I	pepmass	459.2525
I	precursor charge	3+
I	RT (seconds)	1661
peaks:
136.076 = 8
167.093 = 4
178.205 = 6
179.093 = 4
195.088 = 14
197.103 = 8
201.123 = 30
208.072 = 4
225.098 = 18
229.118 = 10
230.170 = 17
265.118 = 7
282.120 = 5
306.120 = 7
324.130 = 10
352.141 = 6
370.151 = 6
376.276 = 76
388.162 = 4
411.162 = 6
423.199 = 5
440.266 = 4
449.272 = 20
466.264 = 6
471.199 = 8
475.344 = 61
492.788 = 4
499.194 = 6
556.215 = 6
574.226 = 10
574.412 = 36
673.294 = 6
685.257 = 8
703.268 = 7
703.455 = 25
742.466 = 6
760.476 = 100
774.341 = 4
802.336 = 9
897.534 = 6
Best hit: VEYSHGEVVK(tmt) (confidence 0.99)
Modifications: a TMT 6/10/11-plex tag on K10; Calculated mass: 1374.7346 Da; From protein: Complement factor H (Cfh, P06909); Position in protein: 646-655; Taxon: Mus musculus; Neutral mass: 1374.736 Da; Stretches of unproven order: V1-E2
Fragment annotation:
mz,ion
136.076,imm. Y
167.093,HG-CO internal
195.088,HG internal
197.103,SH-CO internal
201.123,a2
225.098,SH internal
229.118,b2
230.170,whole tag
282.120,SHG internal
306.120,HGE-H2O internal
324.130,HGE internal
370.151,YSH-H2O internal
376.276,y1
388.162,YSH internal
411.162,SHGE internal
423.199,HGEV internal
440.266,y6-H2O++
449.272,y6++
475.344,y2
492.788,y7++
574.412,y3
673.294,b6
703.455,y4
742.466,y5-H2O
760.476,y5
774.341,a7
802.336,b7
897.534,y6

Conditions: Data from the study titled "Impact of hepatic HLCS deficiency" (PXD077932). Species: Mus musculus. Conditions of this sample: run type: fraction series; material: liver; genotype: Hlcs floxed; time: 24 h fasted; tmt mix: eGFP-injected control and iCre-injected Hlcs liver knockout; fraction: 6. Proteolysis: trypsin. Data were collected with HCD fragmentation on Orbitrap Fusion Lumos.